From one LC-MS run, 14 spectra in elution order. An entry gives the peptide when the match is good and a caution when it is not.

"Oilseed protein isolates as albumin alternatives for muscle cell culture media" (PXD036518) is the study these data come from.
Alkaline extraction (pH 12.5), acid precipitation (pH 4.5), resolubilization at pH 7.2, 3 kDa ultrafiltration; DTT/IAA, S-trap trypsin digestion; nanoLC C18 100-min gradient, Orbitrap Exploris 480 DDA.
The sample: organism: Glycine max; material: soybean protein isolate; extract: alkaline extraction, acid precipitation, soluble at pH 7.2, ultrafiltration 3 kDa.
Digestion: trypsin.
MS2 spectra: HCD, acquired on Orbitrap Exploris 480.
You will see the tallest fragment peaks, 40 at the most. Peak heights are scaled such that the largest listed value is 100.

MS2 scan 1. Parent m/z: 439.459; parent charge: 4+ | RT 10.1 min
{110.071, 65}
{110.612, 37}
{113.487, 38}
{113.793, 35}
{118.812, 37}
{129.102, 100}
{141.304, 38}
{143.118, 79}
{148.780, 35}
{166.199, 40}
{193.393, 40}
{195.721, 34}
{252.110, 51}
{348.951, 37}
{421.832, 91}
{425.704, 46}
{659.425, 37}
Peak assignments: none
Putative peptide: unassigned

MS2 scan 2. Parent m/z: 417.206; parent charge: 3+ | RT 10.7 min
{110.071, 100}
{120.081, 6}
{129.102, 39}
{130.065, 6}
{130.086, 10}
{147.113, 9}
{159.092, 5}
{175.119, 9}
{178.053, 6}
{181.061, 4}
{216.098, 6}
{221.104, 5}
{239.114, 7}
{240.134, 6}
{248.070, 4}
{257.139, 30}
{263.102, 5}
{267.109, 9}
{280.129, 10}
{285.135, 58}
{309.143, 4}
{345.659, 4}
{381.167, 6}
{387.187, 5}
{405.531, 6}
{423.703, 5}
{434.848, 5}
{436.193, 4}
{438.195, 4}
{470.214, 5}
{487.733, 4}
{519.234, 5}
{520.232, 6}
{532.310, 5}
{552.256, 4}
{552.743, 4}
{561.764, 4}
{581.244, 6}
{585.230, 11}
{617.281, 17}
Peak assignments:
147.113	y(1)
532.310	y(4)
267.109	b(2)
581.244	b(4)
423.703	b(6)²⁺
487.733	b(7)²⁺
552.256	b(8)²⁺
129.102	y(1)-H2O
130.086	y(1)-NH3
387.187	y(3)-NH3
239.114	a(2)
110.071	Imm-H
159.092	Imm-W
Putative peptide: HEWQHKQEK
ID confidence: likely

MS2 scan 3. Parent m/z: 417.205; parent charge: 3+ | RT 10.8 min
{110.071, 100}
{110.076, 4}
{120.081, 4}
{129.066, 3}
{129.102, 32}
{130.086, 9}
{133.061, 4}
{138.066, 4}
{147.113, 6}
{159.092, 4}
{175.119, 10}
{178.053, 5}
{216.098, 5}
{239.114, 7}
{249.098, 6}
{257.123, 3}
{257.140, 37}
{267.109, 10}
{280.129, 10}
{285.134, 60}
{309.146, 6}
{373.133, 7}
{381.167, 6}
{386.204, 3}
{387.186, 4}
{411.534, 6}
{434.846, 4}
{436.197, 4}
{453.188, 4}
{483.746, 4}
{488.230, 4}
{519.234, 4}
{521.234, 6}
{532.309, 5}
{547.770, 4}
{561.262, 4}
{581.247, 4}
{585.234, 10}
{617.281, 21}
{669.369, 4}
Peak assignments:
147.113	y(1)
532.309	y(4)
669.369	y(5)
267.109	b(2)
453.188	b(3)
581.247	b(4)
129.102	y(1)-H2O
130.086	y(1)-NH3
386.204	y(3)-H2O
387.186	y(3)-NH3
483.746	y(7)-NH3²⁺
547.770	y(8)-H2O²⁺
249.098	b(2)-H2O
239.114	a(2)
411.534	parent-NH3³⁺
110.071	Imm-H
159.092	Imm-W
Putative peptide: HEWQHKQEK
ID confidence: probable

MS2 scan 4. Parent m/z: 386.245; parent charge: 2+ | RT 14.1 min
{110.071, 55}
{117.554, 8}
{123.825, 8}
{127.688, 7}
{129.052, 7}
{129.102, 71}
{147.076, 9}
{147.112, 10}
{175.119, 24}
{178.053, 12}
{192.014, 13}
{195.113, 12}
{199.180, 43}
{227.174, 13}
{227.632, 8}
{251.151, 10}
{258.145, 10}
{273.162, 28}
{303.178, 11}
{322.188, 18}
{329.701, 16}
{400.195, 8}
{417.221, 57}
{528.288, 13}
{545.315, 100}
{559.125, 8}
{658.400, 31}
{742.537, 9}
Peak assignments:
175.119	y(1)
303.178	y(2)
417.221	y(4)
545.315	y(5)
273.162	y(5)²⁺
658.400	y(6)
329.701	y(6)²⁺
227.174	b(2)
400.195	y(4)-NH3
528.288	y(5)-NH3
199.180	a(2)
Putative peptide: IIKGGQR
ID confidence: probable

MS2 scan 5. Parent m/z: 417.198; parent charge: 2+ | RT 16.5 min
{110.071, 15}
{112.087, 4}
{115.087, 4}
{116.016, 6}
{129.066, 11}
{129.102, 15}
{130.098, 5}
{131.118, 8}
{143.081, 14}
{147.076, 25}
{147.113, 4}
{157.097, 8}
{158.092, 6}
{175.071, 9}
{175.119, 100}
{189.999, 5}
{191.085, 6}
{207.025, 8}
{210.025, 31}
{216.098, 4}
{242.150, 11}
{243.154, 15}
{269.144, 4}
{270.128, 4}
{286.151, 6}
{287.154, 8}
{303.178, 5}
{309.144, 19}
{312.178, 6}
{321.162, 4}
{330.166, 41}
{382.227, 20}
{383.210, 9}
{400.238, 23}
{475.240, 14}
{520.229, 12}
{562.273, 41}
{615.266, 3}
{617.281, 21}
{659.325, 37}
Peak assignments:
175.119	y(1)
312.178	y(2)
475.240	y(3)
562.273	y(4)
659.325	y(5)
330.166	y(5)²⁺
175.071	b(2)
158.092	y(1)-NH3
321.162	y(5)-H2O²⁺
147.076	a(2)
110.071	Imm-H
112.087	Imm-R-NH3
Putative peptide: SSPSYHR
ID confidence: probable

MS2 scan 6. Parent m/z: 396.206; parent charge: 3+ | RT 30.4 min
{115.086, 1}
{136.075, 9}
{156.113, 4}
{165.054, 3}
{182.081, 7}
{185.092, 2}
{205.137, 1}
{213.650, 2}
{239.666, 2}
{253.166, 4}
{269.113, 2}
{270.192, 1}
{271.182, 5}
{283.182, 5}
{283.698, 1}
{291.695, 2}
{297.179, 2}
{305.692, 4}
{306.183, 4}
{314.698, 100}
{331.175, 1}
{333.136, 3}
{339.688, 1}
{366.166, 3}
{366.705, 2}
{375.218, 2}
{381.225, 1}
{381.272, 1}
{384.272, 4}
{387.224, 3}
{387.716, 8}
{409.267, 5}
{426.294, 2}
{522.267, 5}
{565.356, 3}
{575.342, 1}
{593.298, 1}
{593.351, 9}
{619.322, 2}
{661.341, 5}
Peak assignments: none
Putative peptide: none found

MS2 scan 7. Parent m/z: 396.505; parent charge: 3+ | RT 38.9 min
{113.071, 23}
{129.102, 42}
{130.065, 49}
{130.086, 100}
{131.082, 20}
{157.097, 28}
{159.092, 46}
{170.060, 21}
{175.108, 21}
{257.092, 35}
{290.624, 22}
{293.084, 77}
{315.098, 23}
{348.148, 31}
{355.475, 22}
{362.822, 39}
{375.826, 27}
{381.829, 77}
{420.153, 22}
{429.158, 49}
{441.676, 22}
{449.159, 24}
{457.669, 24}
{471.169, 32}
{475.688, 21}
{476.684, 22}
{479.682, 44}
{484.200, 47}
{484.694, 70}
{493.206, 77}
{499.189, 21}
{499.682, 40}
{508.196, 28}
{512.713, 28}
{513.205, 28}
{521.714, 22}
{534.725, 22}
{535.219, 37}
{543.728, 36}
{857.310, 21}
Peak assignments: none
Putative peptide: unidentified

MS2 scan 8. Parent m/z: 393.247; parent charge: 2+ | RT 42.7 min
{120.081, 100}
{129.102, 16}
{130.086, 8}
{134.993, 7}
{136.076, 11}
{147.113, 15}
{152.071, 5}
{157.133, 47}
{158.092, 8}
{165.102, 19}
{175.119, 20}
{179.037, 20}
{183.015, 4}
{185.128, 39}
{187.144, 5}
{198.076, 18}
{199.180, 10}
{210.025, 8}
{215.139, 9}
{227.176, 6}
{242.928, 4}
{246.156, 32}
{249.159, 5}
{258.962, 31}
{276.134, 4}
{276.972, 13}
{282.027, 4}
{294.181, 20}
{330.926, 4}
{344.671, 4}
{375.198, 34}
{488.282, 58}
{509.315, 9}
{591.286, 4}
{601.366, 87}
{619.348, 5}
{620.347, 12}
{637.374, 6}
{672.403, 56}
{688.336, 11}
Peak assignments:
175.119	y(1)
246.156	y(2)
375.198	y(3)
488.282	y(4)
601.366	y(5)
672.403	y(6)
185.128	b(2)
158.092	y(1)-NH3
157.133	a(2)
199.180	internal IL-CO
227.176	internal IL
Putative peptide: LAILEAR
ID confidence: probable

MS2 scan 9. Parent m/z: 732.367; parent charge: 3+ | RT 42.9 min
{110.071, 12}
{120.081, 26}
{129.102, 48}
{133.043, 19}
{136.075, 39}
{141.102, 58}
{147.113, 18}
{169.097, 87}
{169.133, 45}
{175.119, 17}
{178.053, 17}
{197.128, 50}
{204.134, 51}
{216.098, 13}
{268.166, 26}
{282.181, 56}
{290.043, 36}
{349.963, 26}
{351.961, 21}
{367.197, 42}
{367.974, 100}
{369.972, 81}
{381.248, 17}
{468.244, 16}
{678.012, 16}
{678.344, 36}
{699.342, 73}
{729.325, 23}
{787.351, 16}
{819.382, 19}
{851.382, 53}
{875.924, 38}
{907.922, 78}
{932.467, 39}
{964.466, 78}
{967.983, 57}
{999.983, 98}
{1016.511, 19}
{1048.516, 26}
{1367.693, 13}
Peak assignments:
147.113	y(1)
204.134	y(2)
367.197	y(3)
468.244	y(4)
729.325	y(6)
787.351	y(13)²⁺
851.382	y(14)²⁺
907.922	y(15)²⁺
964.466	y(16)²⁺
999.983	y(17)²⁺
1048.516	y(18)²⁺
699.342	y(18)³⁺
197.128	b(2)
268.166	b(3)
381.248	b(4)
1367.693	b(12)
129.102	y(1)-H2O
819.382	y(14)-CH4SO²⁺
875.924	y(15)-CH4SO²⁺
932.467	y(16)-CH4SO²⁺
967.983	y(17)-CH4SO²⁺
1016.511	y(18)-CH4SO²⁺
169.133	a(2)
141.102	internal PA-CO
169.097	internal PA
282.181	internal PAL
133.043	Imm-C(cam)
136.075	Imm-Y
Putative peptide: VPALIQRPDM[Oxidation]ETVC[Carbamidomethyl]TTYGK
ID confidence: confident

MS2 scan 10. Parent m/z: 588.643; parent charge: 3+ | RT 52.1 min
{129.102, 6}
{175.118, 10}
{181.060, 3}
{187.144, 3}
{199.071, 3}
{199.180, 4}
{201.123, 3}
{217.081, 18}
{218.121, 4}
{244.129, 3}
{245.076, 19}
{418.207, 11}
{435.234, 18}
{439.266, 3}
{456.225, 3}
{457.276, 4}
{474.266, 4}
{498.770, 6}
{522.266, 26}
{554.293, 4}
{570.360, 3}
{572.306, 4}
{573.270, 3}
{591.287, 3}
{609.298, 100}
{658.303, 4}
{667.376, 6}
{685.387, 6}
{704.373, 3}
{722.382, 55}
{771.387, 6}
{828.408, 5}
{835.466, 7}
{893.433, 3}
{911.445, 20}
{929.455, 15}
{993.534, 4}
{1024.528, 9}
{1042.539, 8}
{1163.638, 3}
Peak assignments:
175.118	y(1)
435.234	y(3)
218.121	y(3)²⁺
522.266	y(4)
609.298	y(5)
722.382	y(6)
835.466	y(7)
929.455	b(8)
1042.539	b(9)
418.207	y(3)-NH3
591.287	y(5)-H2O
704.373	y(6)-H2O
911.445	b(8)-H2O
456.225	b(8)-H2O²⁺
1024.528	b(9)-H2O
201.123	internal LS
Putative peptide: LHHSTQPQILSSM[Oxidation]LR
ID confidence: probable

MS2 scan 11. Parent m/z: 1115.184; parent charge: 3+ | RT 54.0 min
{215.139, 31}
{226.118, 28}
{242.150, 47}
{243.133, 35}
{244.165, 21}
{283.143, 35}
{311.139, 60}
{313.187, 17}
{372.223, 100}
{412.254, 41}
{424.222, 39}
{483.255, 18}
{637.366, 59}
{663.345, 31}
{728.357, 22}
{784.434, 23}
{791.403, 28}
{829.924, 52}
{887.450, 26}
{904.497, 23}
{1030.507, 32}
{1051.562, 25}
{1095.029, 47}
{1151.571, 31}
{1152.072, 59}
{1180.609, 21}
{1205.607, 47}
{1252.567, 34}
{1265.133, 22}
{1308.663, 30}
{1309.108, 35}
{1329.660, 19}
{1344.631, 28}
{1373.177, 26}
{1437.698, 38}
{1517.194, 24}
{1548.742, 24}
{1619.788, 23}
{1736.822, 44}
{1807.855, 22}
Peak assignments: none
Putative peptide: none found
Seems to contain ions of: FYLAGNQEQEFLQYQPQK, 2+, precursor 1116.04. Ions: b(2) 311.139, y(3) 372.223, b(3) 424.222, y(5) 663.345, y(6) 791.403, y(8) 1051.562, y(10) 1308.663, y(11) 1437.698, y(14) 1736.822, y(15) 1807.855

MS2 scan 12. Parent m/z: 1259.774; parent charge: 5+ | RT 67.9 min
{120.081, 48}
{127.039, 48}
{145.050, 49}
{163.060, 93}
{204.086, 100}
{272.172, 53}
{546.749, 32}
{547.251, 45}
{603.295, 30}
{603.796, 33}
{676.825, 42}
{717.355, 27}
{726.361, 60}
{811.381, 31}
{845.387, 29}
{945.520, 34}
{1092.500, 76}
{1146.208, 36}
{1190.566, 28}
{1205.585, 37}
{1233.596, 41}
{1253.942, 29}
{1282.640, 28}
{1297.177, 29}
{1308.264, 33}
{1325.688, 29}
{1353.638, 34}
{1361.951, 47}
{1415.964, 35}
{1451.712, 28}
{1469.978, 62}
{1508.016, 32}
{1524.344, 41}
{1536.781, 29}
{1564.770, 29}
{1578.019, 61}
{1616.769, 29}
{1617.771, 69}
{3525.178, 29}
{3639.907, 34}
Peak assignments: none
Putative peptide: no confident match

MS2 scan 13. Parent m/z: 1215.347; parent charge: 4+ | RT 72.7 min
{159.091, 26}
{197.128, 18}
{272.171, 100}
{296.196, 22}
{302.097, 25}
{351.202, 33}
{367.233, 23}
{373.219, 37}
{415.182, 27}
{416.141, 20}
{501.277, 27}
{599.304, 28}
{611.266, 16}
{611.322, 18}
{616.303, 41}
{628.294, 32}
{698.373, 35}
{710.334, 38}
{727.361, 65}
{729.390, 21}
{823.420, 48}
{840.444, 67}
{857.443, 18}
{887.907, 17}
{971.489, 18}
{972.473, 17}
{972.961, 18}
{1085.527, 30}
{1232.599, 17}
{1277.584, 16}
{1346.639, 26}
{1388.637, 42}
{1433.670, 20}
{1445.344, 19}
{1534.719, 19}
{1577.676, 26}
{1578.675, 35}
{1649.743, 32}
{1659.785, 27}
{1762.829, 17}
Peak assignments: none
Putative peptide: none found

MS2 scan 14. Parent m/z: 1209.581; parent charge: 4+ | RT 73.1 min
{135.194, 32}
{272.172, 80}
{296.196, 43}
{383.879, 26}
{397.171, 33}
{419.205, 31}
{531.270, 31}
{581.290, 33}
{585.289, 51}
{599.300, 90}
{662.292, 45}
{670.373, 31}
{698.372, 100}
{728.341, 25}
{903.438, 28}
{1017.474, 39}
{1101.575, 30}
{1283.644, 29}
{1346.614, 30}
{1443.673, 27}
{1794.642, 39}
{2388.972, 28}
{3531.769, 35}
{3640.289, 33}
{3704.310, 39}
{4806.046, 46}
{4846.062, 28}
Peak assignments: none
Putative peptide: none found